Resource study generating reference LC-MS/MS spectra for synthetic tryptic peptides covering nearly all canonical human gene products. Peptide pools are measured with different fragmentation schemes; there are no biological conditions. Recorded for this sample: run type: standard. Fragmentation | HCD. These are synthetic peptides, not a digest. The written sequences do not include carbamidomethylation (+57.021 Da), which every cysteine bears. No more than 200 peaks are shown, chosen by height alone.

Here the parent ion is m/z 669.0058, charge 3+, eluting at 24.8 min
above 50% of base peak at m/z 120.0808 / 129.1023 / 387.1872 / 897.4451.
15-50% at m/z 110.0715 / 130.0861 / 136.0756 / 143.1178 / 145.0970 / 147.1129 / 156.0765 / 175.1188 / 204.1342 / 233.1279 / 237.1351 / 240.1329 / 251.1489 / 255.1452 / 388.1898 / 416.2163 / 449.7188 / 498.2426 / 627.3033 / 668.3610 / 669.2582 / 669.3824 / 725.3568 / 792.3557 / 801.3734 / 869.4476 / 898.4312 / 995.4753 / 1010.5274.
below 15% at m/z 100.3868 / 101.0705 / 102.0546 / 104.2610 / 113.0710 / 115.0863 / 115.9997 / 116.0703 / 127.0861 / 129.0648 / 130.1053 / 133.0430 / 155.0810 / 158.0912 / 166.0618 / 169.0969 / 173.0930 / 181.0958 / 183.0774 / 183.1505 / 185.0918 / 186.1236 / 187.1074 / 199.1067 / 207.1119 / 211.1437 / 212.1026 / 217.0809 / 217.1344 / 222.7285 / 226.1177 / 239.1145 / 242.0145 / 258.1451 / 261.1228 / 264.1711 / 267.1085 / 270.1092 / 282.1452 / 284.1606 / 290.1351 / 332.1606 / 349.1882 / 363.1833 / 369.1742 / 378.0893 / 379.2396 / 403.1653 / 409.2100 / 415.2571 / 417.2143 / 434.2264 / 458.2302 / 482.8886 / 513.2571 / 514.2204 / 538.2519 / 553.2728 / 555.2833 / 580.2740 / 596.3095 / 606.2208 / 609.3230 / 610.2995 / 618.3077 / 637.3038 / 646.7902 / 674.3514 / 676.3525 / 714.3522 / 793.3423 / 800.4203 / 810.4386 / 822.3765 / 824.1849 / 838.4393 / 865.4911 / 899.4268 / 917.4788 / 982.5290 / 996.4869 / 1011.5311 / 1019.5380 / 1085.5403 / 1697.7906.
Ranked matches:
* TAPERNVEIPPSSPNPDGK	99%
PTMs: none | Calculated mass: 2003.9912 Da | Explained intensity: 39% | Observed mass: 2003.996 Da
Peak identities: 129.1023 = y(1)-H2O | 897.4451 = b(8) | 898.4312 = y(9) | 416.2163 = y(4) | 995.4753 = y(10) | 725.3568 = internal PERNVE | 204.1342 = y(2) | 1010.5274 = b(9) | 869.4476 = a(8) | 627.3033 = y(6) | 449.7188 = y(9)^2+ | 498.2426 = y(10)^2+ | 801.3734 = y(8) | 145.0970 = a(2) | 147.1129 = y(1) | 130.0861 = y(1)-NH3 | 186.1236 = y(2)-H2O | 982.5290 = a(9) | 580.2740 = internal PPSSPN | 996.4869 = y(10) 13C | 102.0546 = immonium E | 899.4268 = y(9) 13C | 282.1452 = internal PPS | 1011.5311 = b(9) 13C | 369.1742 = internal PPSS | 555.2833 = b(5) | 270.1092 = internal PDG | 187.1074 = y(2)-NH3 | 155.0810 = b(2)-H2O | 714.3522 = y(7) | 538.2519 = b(5)-NH3 | 610.2995 = y(12)-H2O^2+ | 173.0930 = b(2) | 130.1053 = y(1)-H2O 13C